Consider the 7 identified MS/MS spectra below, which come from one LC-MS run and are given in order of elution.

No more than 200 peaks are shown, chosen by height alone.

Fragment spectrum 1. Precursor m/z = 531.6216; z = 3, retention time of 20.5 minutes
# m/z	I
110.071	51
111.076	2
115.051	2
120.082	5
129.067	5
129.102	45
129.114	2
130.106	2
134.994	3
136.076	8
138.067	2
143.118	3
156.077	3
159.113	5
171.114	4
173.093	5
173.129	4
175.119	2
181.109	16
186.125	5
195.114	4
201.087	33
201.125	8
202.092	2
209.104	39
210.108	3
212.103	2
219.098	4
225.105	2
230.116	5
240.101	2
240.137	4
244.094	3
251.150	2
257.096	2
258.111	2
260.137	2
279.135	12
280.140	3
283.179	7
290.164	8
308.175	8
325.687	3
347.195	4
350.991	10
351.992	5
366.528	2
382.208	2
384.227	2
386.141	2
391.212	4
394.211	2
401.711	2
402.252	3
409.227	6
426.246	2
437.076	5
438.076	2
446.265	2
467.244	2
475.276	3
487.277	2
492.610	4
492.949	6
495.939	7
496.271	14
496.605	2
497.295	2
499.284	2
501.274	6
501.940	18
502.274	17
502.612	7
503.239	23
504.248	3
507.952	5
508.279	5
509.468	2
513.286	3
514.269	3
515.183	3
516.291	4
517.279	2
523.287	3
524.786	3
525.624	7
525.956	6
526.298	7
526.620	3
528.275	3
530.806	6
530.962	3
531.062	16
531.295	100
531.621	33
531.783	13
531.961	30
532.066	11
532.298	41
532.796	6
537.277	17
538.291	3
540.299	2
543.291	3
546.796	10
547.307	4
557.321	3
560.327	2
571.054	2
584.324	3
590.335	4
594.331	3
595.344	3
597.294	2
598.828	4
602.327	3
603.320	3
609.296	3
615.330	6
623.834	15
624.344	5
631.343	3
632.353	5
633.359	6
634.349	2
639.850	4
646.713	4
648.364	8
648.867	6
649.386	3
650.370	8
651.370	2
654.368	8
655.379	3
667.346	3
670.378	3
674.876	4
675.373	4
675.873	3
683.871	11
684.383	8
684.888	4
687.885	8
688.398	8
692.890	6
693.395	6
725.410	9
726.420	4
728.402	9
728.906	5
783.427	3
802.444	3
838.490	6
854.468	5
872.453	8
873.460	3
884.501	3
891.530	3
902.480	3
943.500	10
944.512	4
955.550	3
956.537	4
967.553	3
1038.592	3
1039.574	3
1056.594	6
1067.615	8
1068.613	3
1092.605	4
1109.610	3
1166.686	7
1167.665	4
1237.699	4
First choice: HAVTQLANRTPGKEA, almost certain, 99%
From protein: T-complex protein 1 subunit beta (CCT2, P78371) | Organism: Homo sapiens | Residues whose order the peaks leave open: N8-R9, P11-G12, E14-A15
Annotation:
110.071	imm H
111.076	imm H iso1
129.114	imm R
143.118	internal AV-28
171.114	internal AV
173.129	internal VT-28
181.109	a_2
186.125	internal GK
201.087	y_2-18
201.125	internal VT
202.092	y_2-18 iso1
209.104	b_2
210.108	b_2 iso1
212.103	internal TQ-18
219.098	y_2
230.116	internal TQ
260.137	b_5-18^2
283.179	internal PGK
290.164	b_3-18
308.175	b_3
325.687	b_6^2
347.195	y_3
384.227	internal TPGK
391.212	b_4-18
409.227	b_4
487.277	b_9-18^2
496.271	b_9^2
501.274	y_5
525.624	precursor-18^3
525.956	precursor-18^3 iso1
531.621	precursor^3
537.277	b_5
538.291	b_10-17^2
546.796	b_10^2
602.327	y_6
615.330	b_12-17^2
623.834	b_12^2
632.353	b_6-18
634.349	y_12-18^2
650.370	b_6
651.370	b_6 iso1
683.871	y_13-18^2
684.383	y_13-17^2
684.888	y_13-17^2 iso1
687.885	b_13^2
692.890	y_13^2
693.395	y_13^2 iso1
728.402	y_14^2
728.906	y_14^2 iso1
854.468	y_8-18
872.453	y_8
873.460	y_8 iso1
943.500	y_9
944.512	y_9 iso1
1038.592	y_10-18
1039.574	y_10-17
1056.594	y_10
1092.605	b_10

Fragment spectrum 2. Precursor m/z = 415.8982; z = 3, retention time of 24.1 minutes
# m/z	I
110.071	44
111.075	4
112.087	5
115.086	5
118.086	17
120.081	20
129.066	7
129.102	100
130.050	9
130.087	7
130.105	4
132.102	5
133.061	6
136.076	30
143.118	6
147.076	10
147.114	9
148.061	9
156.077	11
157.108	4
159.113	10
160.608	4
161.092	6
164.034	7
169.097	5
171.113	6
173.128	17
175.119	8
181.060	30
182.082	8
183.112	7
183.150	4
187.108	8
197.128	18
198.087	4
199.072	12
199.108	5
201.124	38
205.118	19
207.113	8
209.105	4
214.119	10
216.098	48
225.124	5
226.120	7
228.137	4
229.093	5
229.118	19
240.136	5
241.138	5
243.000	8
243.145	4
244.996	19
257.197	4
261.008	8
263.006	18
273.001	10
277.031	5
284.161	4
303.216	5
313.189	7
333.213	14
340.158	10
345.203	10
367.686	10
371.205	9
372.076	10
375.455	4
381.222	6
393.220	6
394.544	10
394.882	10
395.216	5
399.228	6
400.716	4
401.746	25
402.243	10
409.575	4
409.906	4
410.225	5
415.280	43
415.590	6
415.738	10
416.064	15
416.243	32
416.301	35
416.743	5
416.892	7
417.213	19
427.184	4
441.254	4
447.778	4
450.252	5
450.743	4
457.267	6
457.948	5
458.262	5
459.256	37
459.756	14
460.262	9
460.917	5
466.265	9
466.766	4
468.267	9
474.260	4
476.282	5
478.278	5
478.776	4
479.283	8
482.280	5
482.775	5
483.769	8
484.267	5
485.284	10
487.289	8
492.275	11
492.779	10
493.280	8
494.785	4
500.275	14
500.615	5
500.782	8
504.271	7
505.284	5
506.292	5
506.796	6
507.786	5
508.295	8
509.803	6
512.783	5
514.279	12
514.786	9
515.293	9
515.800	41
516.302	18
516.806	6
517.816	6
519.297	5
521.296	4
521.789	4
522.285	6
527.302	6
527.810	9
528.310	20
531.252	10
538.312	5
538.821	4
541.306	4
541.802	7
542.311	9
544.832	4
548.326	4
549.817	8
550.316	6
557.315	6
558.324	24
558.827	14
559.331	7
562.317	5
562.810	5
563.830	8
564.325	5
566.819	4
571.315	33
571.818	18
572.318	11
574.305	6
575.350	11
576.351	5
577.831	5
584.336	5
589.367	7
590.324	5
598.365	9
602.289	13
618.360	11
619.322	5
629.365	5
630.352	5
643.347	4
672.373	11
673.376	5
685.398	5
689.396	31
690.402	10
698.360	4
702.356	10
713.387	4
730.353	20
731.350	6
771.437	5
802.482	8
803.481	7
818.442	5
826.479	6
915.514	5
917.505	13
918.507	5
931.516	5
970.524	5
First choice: SQLDINNKKSV, almost certain, 99%
From protein: Dynamin-1-like protein (DNM1L, O00429) | Organism: Homo sapiens | Residues whose order the peaks leave open: S1-Q2, N7-K8
Annotation:
118.086	y_1
187.108	y_2-18
198.087	b_2-18
199.072	b_2-17
205.118	y_2
216.098	b_2
333.213	y_3
345.203	y_6^2
401.746	y_7^2
402.243	y_7^2 iso1
410.225	precursor-17^3
427.184	b_4-17
450.252	y_8-18^2
450.743	y_8-17^2
459.256	y_8^2
459.756	y_8^2 iso1
460.262	y_8^2 iso2
485.284	internal NNKK
506.796	y_9-18^2
515.800	y_9^2
516.302	y_9^2 iso1
516.806	y_9^2 iso2
521.296	b_9^2
558.324	y_5-17
559.331	y_5-17 iso1
571.315	y_10-17^2
571.818	y_10-17^2 iso1
572.318	y_10-17^2 iso2
575.350	y_5
576.351	y_5 iso1
672.373	y_6-17
673.376	y_6-17 iso1
689.396	y_6
690.402	y_6 iso1
802.482	y_7
803.481	y_7 iso1
917.505	y_8
918.507	y_8 iso1

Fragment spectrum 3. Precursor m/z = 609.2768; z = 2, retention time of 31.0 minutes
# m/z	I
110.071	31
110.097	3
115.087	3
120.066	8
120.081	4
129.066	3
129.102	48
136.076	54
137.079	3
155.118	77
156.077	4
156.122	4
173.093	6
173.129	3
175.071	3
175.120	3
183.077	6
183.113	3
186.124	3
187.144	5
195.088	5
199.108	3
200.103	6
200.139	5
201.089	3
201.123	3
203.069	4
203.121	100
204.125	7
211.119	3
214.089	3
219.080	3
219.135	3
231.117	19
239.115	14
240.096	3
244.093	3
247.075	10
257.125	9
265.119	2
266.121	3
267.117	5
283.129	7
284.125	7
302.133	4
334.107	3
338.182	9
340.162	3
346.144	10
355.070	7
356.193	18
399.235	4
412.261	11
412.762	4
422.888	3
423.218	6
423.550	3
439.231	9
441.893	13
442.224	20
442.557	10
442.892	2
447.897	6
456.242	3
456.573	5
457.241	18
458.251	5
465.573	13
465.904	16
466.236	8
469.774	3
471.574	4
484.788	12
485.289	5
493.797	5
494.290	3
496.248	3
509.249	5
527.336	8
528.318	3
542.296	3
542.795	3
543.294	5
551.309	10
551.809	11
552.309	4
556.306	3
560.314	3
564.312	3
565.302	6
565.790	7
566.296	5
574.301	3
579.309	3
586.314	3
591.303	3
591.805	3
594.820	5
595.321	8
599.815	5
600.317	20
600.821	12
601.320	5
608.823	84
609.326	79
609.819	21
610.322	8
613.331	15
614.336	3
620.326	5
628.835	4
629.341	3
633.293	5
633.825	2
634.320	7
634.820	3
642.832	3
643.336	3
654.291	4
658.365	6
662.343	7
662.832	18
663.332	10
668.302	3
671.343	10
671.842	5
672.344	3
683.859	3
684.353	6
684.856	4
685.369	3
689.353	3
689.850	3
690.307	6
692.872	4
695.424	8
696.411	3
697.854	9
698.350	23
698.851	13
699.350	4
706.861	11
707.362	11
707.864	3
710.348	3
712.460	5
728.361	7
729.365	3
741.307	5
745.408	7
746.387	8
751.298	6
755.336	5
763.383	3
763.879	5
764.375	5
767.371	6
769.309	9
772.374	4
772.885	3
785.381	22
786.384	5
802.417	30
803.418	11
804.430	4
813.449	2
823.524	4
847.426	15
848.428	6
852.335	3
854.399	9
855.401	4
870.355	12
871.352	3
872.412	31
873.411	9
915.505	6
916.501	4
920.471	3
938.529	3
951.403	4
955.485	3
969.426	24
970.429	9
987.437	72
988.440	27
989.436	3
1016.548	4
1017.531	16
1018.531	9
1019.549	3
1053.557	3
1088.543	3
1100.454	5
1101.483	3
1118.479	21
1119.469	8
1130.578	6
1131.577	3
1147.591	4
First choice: VMDSGDGVTHTV, almost certain, 99%
Residues whose order the peaks leave open: T11-V12
Annotation:
110.071	imm H
201.123	y_2-18
203.121	a_2
204.125	a_2 iso1
219.135	y_2
231.117	b_2
334.107	internal MDS
338.182	y_3-18
340.162	internal THT
346.144	b_3
356.193	y_3
439.231	y_4-18
457.241	y_4
556.306	y_5
595.321	y_6-18
613.331	y_6
614.336	y_6 iso1
710.348	y_7-18
728.361	y_7
729.365	y_7 iso1
767.371	y_8-18
785.381	y_8
786.384	y_8 iso1
854.399	y_9-18
855.401	y_9-18 iso1
872.412	y_9
873.411	y_9 iso1
969.426	y_10-18
970.429	y_10-18 iso1
987.437	y_10
988.440	y_10 iso1
989.436	y_10 iso2
1118.479	y_11

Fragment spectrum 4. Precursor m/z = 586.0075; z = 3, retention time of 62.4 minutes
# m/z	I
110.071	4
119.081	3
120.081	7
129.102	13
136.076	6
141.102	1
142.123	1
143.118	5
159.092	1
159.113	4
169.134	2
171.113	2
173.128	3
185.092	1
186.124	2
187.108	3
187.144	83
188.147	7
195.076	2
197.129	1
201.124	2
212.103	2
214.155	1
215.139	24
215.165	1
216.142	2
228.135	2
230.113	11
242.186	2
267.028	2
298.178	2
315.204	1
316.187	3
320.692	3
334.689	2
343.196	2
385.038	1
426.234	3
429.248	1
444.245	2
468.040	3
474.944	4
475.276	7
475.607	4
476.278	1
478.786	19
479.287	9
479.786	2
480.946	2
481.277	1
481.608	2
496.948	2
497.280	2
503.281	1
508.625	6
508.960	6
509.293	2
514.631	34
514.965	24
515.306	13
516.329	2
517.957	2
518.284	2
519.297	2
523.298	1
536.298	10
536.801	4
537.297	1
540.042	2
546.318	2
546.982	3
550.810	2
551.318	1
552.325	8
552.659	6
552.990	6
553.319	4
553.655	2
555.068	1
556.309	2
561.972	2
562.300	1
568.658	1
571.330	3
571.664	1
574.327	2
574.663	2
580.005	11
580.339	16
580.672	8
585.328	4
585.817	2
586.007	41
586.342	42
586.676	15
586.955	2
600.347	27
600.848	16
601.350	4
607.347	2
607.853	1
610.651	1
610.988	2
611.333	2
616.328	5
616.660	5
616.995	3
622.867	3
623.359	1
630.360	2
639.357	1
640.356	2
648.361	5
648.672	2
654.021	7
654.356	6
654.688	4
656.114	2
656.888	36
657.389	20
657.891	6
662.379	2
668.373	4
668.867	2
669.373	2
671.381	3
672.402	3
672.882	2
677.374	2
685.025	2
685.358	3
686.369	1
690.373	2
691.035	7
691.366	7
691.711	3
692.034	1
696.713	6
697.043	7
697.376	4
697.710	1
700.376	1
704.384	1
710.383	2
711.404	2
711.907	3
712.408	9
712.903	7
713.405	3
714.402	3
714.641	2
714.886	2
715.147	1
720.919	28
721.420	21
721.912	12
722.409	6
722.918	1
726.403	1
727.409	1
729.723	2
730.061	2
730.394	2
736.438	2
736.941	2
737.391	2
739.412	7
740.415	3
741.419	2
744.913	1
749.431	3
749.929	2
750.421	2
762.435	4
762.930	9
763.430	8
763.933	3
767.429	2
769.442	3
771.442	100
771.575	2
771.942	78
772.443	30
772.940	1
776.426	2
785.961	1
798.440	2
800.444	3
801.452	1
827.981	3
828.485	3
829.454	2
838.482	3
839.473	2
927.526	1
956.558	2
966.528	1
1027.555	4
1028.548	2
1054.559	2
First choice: TLTQIKDAVRDGLRAV, almost certain, 99%
From protein: T-complex protein 1 subunit zeta (CCT6A, P40227) | Organism: Homo sapiens | Residues whose order the peaks leave open: A8-R10, D11-V16
Annotation:
171.113	y_2-18
187.144	a_2
188.147	a_2 iso1
197.129	b_2-18
212.103	internal TQ-18
215.139	b_2
216.142	b_2 iso1
230.113	internal TQ
242.186	internal IK
298.178	b_3-18
316.187	b_3
343.196	internal LTQ
426.234	b_4-18
444.245	b_4
478.786	y_9^2
479.287	y_9^2 iso1
479.786	y_9^2 iso2
480.946	y_13^3
481.277	y_13^3 iso1
481.608	y_13^3 iso2
514.631	y_14^3
514.965	y_14^3 iso1
536.298	y_10^2
536.801	y_10^2 iso1
552.325	y_15^3
552.659	y_15^3 iso1
552.990	y_15^3 iso2
580.005	precursor-18^3
580.339	precursor-18^3 iso1
580.672	precursor-18^3 iso2
586.007	precursor^3
586.342	precursor^3 iso1
586.676	precursor^3 iso2
600.347	y_11^2
600.848	y_11^2 iso1
601.350	y_11^2 iso2
630.360	y_6
656.888	y_12^2
657.389	y_12^2 iso1
657.891	y_12^2 iso2
711.907	y_13-18^2
712.408	y_13-17^2
712.903	y_13-17^2 iso1
713.405	y_13-17^2 iso2
720.919	y_13^2
721.420	y_13^2 iso1
762.435	y_14-18^2
762.930	y_14-17^2
763.430	y_14-17^2 iso1
763.933	y_14-17^2 iso2
771.442	y_14^2
771.942	y_14^2 iso1
772.443	y_14^2 iso2
772.940	y_14^2 iso3
800.444	b_7
801.452	b_7 iso1
827.981	y_15^2
828.485	y_15^2 iso1
956.558	y_9
1054.559	y_10-17

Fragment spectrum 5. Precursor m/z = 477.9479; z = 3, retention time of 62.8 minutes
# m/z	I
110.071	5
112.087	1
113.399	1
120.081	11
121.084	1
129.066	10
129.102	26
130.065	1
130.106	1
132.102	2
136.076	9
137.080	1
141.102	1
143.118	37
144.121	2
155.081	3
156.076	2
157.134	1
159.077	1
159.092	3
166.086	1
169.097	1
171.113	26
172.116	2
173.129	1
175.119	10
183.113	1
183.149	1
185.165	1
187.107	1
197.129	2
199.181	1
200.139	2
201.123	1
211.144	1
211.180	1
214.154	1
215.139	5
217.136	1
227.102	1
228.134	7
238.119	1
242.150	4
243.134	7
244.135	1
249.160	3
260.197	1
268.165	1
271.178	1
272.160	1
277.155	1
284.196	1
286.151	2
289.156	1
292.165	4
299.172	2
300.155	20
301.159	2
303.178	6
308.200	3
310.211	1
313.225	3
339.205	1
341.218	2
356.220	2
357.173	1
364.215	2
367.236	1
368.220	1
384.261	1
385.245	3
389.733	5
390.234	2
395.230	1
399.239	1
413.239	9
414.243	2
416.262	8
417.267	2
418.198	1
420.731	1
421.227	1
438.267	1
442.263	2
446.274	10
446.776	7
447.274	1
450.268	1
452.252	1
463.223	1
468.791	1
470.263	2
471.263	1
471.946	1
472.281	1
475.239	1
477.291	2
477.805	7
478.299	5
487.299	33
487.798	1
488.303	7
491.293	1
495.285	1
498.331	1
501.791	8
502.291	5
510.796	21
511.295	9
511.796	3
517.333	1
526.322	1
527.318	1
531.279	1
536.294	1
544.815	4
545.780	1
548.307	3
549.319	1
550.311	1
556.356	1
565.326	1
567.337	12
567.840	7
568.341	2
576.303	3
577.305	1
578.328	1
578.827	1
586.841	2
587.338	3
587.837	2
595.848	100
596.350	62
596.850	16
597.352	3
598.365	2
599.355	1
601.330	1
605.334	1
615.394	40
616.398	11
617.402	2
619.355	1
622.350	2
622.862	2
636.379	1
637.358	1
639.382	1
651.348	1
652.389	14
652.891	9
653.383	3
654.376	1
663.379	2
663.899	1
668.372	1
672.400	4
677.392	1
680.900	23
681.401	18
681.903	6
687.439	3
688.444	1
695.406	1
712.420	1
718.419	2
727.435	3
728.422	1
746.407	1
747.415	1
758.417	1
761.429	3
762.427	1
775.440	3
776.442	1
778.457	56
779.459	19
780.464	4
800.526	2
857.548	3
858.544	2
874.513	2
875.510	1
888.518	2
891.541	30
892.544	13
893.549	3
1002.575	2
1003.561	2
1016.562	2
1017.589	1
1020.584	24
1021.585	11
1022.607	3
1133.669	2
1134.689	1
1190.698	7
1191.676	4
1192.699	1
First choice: AGIGLELYKAIQR, almost certain, 99%
From protein: Retinoid-inducible serine carboxypeptidase (SCPEP1, Q9HB40) | Organism: Homo sapiens | Residues whose order the peaks leave open: none
Annotation:
112.087	imm R-17
129.066	b_2
136.076	imm Y
137.080	imm Y iso1
143.118	internal GI-28
144.121	internal GI-28 iso1
171.113	internal GI
172.116	internal GI iso1
175.119	y_1
200.139	internal KA
214.154	a_3
215.139	internal LE-28
228.134	internal GIG
242.150	b_3
243.134	internal LE
244.135	internal LE iso1
249.160	internal LY-28
271.178	a_4
277.155	internal LY
284.196	internal IGL
286.151	y_2-17
292.165	internal YK
299.172	b_4
300.155	internal GLE
301.159	internal GLE iso1
303.178	y_2
308.200	y_5^2
313.225	internal KAI
341.218	internal GIGL
356.220	internal LEL
389.733	y_6^2
390.234	y_6^2 iso1
399.239	y_3-17
413.239	internal IGLE
414.243	internal IGLE iso1
416.262	y_3
417.267	y_3 iso1
446.274	y_7^2
446.776	y_7^2 iso1
447.274	y_7^2 iso2
471.946	precursor-18^3
472.281	precursor-18^3 iso1
487.299	y_4
488.303	y_4 iso1
501.791	y_8-18^2
502.291	y_8-18^2 iso1
510.796	y_8^2
511.295	y_8^2 iso1
511.796	y_8^2 iso2
567.337	y_9^2
567.840	y_9^2 iso1
568.341	y_9^2 iso2
586.841	y_10-18^2
587.338	y_10-17^2
587.837	y_10-17^2 iso1
595.848	y_10^2
596.350	y_10^2 iso1
596.850	y_10^2 iso2
597.352	y_10^2 iso3
598.365	y_5-17
615.394	y_5
616.398	y_5 iso1
617.402	y_5 iso2
652.389	y_11^2
652.891	y_11^2 iso1
680.900	y_12^2
681.401	y_12^2 iso1
681.903	y_12^2 iso2
761.429	y_6-17
762.427	y_6-17 iso1
778.457	y_6
779.459	y_6 iso1
780.464	y_6 iso2
874.513	y_7-17
875.510	y_7-17 iso1
891.541	y_7
892.544	y_7 iso1
893.549	y_7 iso2
1002.575	y_8-18
1003.561	y_8-17
1020.584	y_8
1021.585	y_8 iso1
1133.669	y_9
1190.698	y_10

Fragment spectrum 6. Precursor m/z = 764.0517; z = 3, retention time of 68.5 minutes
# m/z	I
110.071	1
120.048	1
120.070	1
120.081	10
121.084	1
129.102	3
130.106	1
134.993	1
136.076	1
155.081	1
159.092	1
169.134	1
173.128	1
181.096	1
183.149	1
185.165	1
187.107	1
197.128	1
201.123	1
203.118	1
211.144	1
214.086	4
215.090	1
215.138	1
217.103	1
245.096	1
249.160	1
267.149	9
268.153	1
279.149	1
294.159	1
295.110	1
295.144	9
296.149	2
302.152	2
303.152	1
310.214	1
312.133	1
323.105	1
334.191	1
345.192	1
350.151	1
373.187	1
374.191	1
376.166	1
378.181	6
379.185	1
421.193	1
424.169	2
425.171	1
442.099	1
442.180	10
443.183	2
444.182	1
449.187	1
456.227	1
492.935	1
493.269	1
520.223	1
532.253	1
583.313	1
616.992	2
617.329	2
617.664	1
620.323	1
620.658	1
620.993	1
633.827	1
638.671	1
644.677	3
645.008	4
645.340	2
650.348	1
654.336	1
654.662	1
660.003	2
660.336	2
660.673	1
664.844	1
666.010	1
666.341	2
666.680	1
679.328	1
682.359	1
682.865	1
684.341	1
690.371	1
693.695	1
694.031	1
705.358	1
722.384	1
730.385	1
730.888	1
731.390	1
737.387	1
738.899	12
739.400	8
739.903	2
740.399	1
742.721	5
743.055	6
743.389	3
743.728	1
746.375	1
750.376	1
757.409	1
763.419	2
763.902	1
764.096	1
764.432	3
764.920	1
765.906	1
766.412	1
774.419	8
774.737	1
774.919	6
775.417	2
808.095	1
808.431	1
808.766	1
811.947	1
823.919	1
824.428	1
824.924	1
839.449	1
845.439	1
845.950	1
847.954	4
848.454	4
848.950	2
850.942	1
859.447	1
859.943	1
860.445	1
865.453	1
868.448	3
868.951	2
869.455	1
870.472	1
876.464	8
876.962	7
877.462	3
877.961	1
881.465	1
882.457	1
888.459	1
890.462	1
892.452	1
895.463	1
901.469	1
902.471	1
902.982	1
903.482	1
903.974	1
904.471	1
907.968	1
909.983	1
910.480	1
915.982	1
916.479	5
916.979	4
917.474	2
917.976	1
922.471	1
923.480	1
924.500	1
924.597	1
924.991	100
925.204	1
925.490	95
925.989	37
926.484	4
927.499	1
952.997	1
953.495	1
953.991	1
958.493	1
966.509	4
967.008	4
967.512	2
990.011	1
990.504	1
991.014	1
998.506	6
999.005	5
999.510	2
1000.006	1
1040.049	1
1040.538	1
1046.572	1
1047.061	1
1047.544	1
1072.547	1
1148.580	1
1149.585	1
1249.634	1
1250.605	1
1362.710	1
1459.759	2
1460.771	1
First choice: FFM(+15.99)PGFAPLTSRGSQQYRAL, highly likely, 90%
Residues whose order the peaks leave open: S11-R12, S14-L20
Annotation:
120.081	imm F
121.084	imm F iso1
136.076	imm Y
155.081	internal PG
183.149	internal PL-28
197.128	internal LT-18
211.144	internal PL
215.138	internal LT
217.103	internal M(+15.99)P-28
245.096	internal M(+15.99)P
267.149	a_2
268.153	a_2 iso1
295.110	internal FM(+15.99)
295.144	b_2
296.149	b_2 iso1
302.152	internal PGF
303.152	internal PGF iso1
373.187	internal PGFA
374.191	internal PGFA iso1
378.181	b_3-64
379.185	b_3-64 iso1
424.169	b_3-18
425.171	b_3-18 iso1
442.180	b_3
443.183	b_3 iso1
449.187	internal FM(+15.99)PG
532.253	b_5-64
583.313	y_10^2
616.992	y_17^3
617.329	y_17^3 iso1
617.664	y_17^3 iso2
633.827	y_11^2
666.010	y_18^3
666.341	y_18^3 iso1
666.680	y_18^3 iso2
679.328	b_6-64
690.371	y_12^2
730.385	y_13-17^2
730.888	y_13-17^2 iso1
731.390	y_13-17^2 iso2
738.899	y_13^2
739.400	y_13^2 iso1
739.903	y_13^2 iso2
740.399	y_13^2 iso3
742.721	precursor-64^3
743.055	precursor-64^3 iso1
743.389	precursor-64^3 iso2
743.728	precursor-64^3 iso3
765.906	y_14-17^2
766.412	y_14-17^2 iso1
774.419	y_14^2
774.919	y_14^2 iso1
775.417	y_14^2 iso2
847.954	y_15^2
848.454	y_15^2 iso1
848.950	y_15^2 iso2
865.453	y_7
876.464	y_16^2
876.962	y_16^2 iso1
877.462	y_16^2 iso2
877.961	y_16^2 iso3
915.982	y_17-18^2
916.479	y_17-17^2
916.979	y_17-17^2 iso1
917.474	y_17-17^2 iso2
917.976	y_17-17^2 iso3
922.471	y_8
923.480	y_8 iso1
924.991	y_17^2
925.490	y_17^2 iso1
925.989	y_17^2 iso2
926.484	y_17^2 iso3
966.509	y_18-64^2
967.008	y_18-64^2 iso1
967.512	y_18-64^2 iso2
998.506	y_18^2
999.005	y_18^2 iso1
999.510	y_18^2 iso2
1000.006	y_18^2 iso3
1148.580	y_10-17
1149.585	y_10-17 iso1
1249.634	y_11-17
1362.710	y_12-17
1459.759	y_13-17
1460.771	y_13-17 iso1

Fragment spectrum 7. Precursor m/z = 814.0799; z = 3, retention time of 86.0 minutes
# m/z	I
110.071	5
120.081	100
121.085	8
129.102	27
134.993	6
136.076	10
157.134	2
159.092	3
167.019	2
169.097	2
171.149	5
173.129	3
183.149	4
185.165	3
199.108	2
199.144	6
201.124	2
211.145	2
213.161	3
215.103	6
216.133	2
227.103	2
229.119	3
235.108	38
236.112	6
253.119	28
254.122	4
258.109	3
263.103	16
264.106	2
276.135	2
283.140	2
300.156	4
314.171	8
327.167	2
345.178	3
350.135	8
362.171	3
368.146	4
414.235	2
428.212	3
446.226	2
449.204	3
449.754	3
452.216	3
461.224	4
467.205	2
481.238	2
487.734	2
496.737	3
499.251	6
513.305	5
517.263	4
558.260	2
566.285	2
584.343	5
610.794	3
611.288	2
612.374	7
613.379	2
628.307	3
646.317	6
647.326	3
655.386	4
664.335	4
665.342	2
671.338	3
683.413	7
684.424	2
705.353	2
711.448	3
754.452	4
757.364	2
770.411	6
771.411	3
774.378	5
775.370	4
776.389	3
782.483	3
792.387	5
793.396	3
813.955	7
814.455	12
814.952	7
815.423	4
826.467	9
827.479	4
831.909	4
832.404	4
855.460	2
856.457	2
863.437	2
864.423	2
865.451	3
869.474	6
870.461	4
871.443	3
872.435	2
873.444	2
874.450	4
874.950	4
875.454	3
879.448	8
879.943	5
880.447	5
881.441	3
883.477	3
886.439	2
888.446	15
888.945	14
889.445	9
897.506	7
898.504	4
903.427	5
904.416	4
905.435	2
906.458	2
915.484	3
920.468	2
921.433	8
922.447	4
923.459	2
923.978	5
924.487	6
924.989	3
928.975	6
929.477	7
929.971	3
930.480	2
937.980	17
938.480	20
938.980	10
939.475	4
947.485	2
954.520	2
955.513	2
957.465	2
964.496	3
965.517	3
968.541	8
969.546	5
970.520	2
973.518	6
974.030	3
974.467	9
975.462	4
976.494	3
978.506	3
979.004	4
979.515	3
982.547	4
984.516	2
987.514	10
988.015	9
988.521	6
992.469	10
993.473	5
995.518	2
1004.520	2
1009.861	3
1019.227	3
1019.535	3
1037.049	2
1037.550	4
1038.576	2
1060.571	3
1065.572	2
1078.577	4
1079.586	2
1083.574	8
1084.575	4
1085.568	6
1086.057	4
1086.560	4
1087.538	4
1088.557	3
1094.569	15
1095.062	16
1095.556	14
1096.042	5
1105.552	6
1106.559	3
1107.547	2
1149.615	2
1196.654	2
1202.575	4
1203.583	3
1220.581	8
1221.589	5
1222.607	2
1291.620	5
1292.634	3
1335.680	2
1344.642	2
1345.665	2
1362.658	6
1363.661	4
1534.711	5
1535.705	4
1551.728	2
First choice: ESKTAFQEALDAAGDKLVVVDFS, almost certain, 99%
From protein: Thioredoxin (TXN, P10599) | Organism: Homo sapiens | Residues whose order the peaks leave open: E1-K3, G14-D15, F22-S23
Annotation:
120.081	imm F
121.085	imm F iso1
171.149	internal VV-28
185.165	internal LV-28
199.144	internal VV
201.124	internal LD-28
213.161	internal LV
215.103	b_4-17^2
216.133	internal SK
229.119	internal LD
235.108	y_2-18
236.112	y_2-18 iso1
253.119	y_2
254.122	y_2 iso1
258.109	internal QE
263.103	internal DF
264.106	internal DF iso1
276.135	internal FQ
300.156	internal ALD
314.171	internal EAL
327.167	b_3-18
345.178	b_3
350.135	y_3-18
362.171	internal VDF
368.146	y_3
414.235	internal GDKL
428.212	b_4-18
446.226	b_4
449.204	y_4-18
452.216	b_8-18^2
461.224	b_8^2
487.734	b_9-18^2
496.737	b_9^2
499.251	b_5-18
517.263	b_5
566.285	y_5
610.794	b_11^2
646.317	b_12^2
664.335	b_6
665.342	b_6 iso1
774.378	b_7-18
775.370	b_7-17
792.387	b_7
793.396	b_7 iso1
831.909	b_16^2
832.404	b_16^2 iso1
879.448	b_17-18^2
879.943	b_17-18^2 iso1
880.447	b_17-18^2 iso2
888.446	b_17^2
888.945	b_17^2 iso1
889.445	b_17^2 iso2
903.427	b_8-18
904.416	b_8-17
921.433	b_8
928.975	b_18-18^2
929.477	b_18-18^2 iso1
929.971	b_18-18^2 iso2
930.480	b_18-18^2 iso3
937.980	b_18^2
938.480	b_18^2 iso1
938.980	b_18^2 iso2
939.475	b_18^2 iso3
974.467	b_9-18
975.462	b_9-18 iso1
978.506	b_19-18^2
979.004	b_19-18^2 iso1
987.514	b_19^2
988.015	b_19^2 iso1
988.521	b_19^2 iso2
992.469	b_9
993.473	b_9 iso1
1037.049	b_20^2
1037.550	b_20^2 iso1
1060.571	y_10-18
1078.577	y_10
1079.586	y_10 iso1
1085.568	b_21-18^2
1087.538	b_10-18
1094.569	b_21^2
1095.062	b_21^2 iso1
1095.556	b_21^2 iso2
1105.552	b_10
1106.559	b_10 iso1
1149.615	y_11
1202.575	b_11-18
1203.583	b_11-18 iso1
1220.581	b_11
1221.589	b_11 iso1
1291.620	b_12
1292.634	b_12 iso1
1335.680	y_13
1344.642	b_13-18
1362.658	b_13
1363.661	b_13 iso1
1534.711	b_15
1535.705	b_15 iso1

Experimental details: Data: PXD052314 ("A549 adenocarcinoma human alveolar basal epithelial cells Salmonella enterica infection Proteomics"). The study covers Escherichia coli and Homo sapiens. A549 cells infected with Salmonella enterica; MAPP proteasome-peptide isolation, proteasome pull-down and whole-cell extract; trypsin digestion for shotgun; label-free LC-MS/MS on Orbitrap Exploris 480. Sample conditions: strain: A549; material: cells. Take into account that no protease digestion was applied to these peptides. MS/MS on Orbitrap Exploris 480, fragmentation by HCD.